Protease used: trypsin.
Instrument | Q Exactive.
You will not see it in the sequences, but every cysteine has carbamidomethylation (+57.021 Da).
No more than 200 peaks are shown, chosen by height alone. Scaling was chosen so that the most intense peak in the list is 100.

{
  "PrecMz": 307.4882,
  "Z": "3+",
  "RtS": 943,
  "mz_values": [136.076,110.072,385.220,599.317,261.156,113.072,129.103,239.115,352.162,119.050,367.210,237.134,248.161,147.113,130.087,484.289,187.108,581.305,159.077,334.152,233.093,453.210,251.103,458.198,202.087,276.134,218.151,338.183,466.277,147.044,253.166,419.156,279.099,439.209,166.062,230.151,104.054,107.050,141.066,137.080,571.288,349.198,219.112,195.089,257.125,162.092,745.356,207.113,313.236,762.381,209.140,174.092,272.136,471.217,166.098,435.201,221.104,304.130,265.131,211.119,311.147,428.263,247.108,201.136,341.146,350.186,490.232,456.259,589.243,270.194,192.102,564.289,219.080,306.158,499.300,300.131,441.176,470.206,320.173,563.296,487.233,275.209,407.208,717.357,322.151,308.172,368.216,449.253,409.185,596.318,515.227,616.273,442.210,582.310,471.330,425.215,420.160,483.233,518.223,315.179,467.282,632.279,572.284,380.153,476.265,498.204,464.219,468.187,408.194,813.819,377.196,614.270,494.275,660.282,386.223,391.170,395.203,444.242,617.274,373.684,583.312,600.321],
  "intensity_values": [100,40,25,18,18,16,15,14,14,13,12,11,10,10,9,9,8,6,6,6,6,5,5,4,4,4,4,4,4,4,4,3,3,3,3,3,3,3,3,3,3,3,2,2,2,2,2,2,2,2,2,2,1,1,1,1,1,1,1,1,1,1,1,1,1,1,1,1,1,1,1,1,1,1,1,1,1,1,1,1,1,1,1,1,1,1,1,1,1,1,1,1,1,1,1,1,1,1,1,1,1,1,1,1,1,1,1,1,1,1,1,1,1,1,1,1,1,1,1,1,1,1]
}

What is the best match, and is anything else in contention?
GTYDVHTK 99%

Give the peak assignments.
{"147.113": "y1", "248.161": "y2", "385.220": "y3", "484.289": "y4", "599.317": "y5", "762.381": "y6", "159.077": "b2", "129.103": "y1-H2O", "130.087": "y1-NH3", "230.151": "y2-H2O", "367.210": "y3-H2O", "466.277": "y4-H2O", "581.305": "y5-H2O", "745.356": "y6-NH3", "141.066": "b2-H2O", "304.130": "b3-H2O", "419.156": "b4-H2O", "518.223": "b5-H2O", "209.140": "internal VH-CO", "211.119": "internal HT-CO", "221.104": "internal HT-H2O", "237.134": "internal VH", "239.115": "internal HT", "251.103": "internal YD-CO", "279.099": "internal YD", "320.173": "internal VHT-H2O", "338.183": "internal VHT", "352.162": "internal DVH", "453.210": "internal DVHT", "515.227": "internal YDVH", "110.072": "imm. H", "136.076": "imm. Y", "137.080": "imm. Y isotope", "368.216": "y3-H2O isotope", "386.223": "y3 isotope", "420.160": "b4-H2O isotope", "467.282": "y4-H2O isotope", "582.310": "y5-H2O isotope", "583.312": "y5-H2O 2nd isotope", "600.321": "y5 isotope"}

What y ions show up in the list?
y1, y2, y3, y4, y5 and y6.

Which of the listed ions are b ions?
b2.

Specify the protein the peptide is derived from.
Acetate kinase (ackA, A0AA87TG05, Treponema medium), residues 402 to 409.